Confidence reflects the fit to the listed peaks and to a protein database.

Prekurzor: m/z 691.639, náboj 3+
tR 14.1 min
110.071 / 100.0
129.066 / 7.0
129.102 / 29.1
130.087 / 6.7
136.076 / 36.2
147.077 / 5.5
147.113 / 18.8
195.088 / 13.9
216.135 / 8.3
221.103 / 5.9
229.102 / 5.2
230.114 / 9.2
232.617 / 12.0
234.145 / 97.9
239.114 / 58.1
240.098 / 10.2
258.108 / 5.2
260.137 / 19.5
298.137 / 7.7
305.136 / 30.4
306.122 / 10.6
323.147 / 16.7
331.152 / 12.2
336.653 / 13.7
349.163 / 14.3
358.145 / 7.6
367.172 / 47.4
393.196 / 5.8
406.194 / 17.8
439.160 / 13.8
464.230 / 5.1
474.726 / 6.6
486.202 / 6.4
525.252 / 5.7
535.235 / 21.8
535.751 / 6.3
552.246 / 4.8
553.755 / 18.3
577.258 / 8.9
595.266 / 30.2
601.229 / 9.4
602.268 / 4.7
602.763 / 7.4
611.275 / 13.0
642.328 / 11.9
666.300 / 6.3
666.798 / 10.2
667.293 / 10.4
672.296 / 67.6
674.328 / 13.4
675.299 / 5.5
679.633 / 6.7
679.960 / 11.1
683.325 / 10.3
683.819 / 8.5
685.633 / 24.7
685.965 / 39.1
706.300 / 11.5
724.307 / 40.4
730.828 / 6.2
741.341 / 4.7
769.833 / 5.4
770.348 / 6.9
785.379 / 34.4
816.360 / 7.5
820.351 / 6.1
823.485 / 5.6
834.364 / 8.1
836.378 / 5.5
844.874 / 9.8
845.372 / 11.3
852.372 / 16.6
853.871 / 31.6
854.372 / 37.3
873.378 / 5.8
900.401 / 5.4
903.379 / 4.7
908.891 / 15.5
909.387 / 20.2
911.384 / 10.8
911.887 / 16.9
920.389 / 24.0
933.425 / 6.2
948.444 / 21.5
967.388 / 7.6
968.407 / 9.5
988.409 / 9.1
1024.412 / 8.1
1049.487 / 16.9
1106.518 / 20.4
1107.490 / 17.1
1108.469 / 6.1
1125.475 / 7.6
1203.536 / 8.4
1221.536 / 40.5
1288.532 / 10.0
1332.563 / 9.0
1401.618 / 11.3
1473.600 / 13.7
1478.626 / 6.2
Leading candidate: HTQPMEQN[+0.9840]GTYLHEGDSK
Estimated confidence: near certain
Modifications: deamidation on N8 | Formula: C86H129N25O33S | Calculated monoisotopic mass: 2071.8905 Da | Matched intensity: 82% | Cleavages seen: 16 of 17 | Protein match: Dystonin (Dst, Q91ZU6) | Protein's organism: Mus musculus | Neutral mass: 2071.895 Da | Order taken from the database: G15-D16
Labelled peaks: immonium H (110.071), y1-H2O (129.102), y1-NH3 (130.087), immonium Y (136.076), y1 (147.113), y4-NH3²⁺ (195.088), y2-H2O (216.135), b2-H2O (221.103), int(PM) (229.102), int(TQ) (230.114), b4²⁺ (232.617), y2 (234.145), b2 (239.114), int(EQ-H2O) (240.098), int(EQ) (258.108), b5²⁺ (298.137), y6²⁺ (336.653), b3-H2O (349.163), int(PME) (358.145), b3 (367.172), y7²⁺ (393.196), y4 (406.194), int(HEGD) (439.160), b4 (464.230), y8²⁺ (474.726), int(QPME) (486.202), y9²⁺ (525.252), y5 (535.235), y10²⁺ (553.755), b5-H2O (577.258), b5 (595.266), int(PMEQN[+0.9840]) (601.229), y11-H2O²⁺ (602.268), y11-NH3²⁺ (602.763), y11²⁺ (611.275), y12-H2O²⁺ (666.300), y12-NH3²⁺ (666.798), y6 (672.296), y12²⁺ (675.299), prec-H2O³⁺ (685.633), prec-NH3³⁺ (685.965), b6-H2O (706.300), b6 (724.307), y13-H2O²⁺ (730.828), b13²⁺ (769.833), y7 (785.379), b14²⁺ (834.364), y15-H2O²⁺ (844.874), y15-NH3²⁺ (845.372), b7 (852.372), y15²⁺ (853.871), b15-NH3²⁺ (854.372), y16-H2O²⁺ (908.891), y16-NH3²⁺ (909.387), b16-H2O²⁺ (911.384), b16-NH3²⁺ (911.887), b16²⁺ (920.389), y8 (948.444), b8 (967.388), y17²⁺ (968.407), b9 (1024.412), y9 (1049.487), y10 (1106.518), b10 (1125.475), y11-H2O (1203.536), y11 (1221.536), b11 (1288.532), y12-NH3 (1332.563), b12 (1401.618), y13 (1478.626)

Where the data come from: Biological source: Mus musculus. Nuclear/cytoplasmic protein kit extraction, sonication, acetone precipitation, trypsin digestion, DTT/IAA; nanoLC (EASY-nLC 1200, 25 cm C18, 90 min gradient) on Orbitrap Exploris 480 with FAIMS (-45/-65 V), DDA top-25 HCD. Conditions of this sample: material: primary myoblasts; genotype: floxed control (Tnf flox); time: 2 days differentiation; extract: nuclear protein fraction. Protein cleavage by trypsin. Spectra were recorded on Orbitrap Exploris 480 using HCD fragmentation.